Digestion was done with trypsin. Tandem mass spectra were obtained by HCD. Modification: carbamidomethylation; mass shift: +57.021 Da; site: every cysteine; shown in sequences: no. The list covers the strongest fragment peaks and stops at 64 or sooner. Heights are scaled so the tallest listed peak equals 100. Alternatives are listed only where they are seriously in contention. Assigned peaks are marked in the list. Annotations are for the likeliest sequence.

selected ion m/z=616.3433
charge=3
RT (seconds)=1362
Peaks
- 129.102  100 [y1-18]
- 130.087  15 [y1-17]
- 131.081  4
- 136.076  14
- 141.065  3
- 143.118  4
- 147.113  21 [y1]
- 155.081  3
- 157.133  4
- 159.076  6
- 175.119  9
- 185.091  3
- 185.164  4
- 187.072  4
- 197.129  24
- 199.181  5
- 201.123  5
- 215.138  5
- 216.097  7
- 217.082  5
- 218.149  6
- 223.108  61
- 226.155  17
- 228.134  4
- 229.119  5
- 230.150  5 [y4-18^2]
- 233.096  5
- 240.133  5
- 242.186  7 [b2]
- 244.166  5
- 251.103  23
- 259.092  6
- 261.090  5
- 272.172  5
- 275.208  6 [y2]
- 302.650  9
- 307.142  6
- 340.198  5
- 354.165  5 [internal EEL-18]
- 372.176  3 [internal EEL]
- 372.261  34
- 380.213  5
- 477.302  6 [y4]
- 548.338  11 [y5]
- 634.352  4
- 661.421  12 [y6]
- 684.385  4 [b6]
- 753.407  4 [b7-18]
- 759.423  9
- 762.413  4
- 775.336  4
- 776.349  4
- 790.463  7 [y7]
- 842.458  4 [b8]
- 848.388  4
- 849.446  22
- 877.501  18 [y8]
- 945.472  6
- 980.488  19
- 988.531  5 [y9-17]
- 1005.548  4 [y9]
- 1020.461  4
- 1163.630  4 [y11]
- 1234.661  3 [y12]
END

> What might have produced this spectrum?
LKEELASAQSELATTKK, 0.99

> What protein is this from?
Microtubule associated protein (EmuJ_000420000, A0A068XX55), residues 516 to 532.